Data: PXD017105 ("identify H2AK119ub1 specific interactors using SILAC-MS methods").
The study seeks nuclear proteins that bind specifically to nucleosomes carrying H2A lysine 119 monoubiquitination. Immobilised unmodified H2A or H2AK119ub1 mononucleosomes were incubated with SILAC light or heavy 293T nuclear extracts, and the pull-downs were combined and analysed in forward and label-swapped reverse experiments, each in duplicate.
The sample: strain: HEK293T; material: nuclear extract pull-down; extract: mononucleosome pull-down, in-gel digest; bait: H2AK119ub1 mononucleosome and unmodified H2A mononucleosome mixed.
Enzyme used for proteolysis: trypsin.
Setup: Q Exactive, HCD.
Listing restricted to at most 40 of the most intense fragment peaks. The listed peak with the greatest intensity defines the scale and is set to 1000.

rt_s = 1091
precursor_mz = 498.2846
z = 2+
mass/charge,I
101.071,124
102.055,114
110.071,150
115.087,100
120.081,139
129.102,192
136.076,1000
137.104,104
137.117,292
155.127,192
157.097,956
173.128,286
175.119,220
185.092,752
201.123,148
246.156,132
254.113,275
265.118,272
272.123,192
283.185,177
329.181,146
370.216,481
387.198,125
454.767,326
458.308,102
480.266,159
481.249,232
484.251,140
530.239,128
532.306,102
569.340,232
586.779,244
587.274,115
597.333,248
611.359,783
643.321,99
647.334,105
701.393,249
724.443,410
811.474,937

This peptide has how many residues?
10 residues long.

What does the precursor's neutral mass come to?
994.555 Da, i.e. (m/z − 1.00728) × 2.

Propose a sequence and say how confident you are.
SPSLLQSGAK(+8) 0.99

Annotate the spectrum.
immonium Q at 101.071; y(1)-H2O+ at 137.117; y(1)+ at 155.127; a(2)+ at 157.097; internal SL-CO at 173.128; b(2)+ at 185.092; internal SL at 201.123; b(3)-H2O+ at 254.113; b(3)+ at 272.123; y(3)+ at 283.185; internal LQS at 329.181; y(4)+ at 370.216; y(9)++ at 454.767; y(5)-H2O+ at 480.266; y(5)-NH3+ at 481.249; y(6)+ at 611.359; y(7)+ at 724.443; y(8)+ at 811.474